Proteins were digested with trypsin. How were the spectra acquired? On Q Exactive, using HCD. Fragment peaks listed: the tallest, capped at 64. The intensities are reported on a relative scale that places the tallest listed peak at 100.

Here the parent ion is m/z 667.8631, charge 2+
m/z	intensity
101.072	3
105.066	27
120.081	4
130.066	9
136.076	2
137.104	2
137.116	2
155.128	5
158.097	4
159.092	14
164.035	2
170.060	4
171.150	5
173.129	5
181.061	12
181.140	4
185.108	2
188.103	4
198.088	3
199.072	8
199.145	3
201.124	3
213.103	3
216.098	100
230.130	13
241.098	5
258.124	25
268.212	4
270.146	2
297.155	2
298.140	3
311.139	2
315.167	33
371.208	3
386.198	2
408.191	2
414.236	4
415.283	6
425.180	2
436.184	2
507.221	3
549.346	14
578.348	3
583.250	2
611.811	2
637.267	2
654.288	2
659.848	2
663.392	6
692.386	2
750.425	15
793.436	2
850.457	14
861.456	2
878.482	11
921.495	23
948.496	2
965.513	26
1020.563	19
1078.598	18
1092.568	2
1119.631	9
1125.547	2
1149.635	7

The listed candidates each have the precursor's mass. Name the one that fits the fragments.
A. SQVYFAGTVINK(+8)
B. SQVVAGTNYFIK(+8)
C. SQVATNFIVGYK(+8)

Option B, SQVVAGTNYFIK(+8). The counts of b and y ions that match are 5 for A, 13 for B and 7 for C.

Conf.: very high, 99%
Labelled peaks: 101.072: Q immonium; 120.081: F immonium; 136.076: Y immonium; 137.116: y(1)-H2O; 155.128: y(1); 171.150: int. VV-CO; 188.103: a(2); 198.088: b(2)-H2O; 199.072: b(2)-NH3; 199.145: int. VV; 216.098: b(2); 268.212: y(2); 297.155: b(3)-H2O; 298.140: b(3)-NH3; 311.139: int. YF; 315.167: b(3); 414.236: b(4); 415.283: y(3); 425.180: int. NYF; 436.184: int. GTNY; 578.348: y(4); 692.386: y(5); 793.436: y(6); 850.457: y(7); 921.495: y(8); 1020.563: y(9); 1119.631: y(10)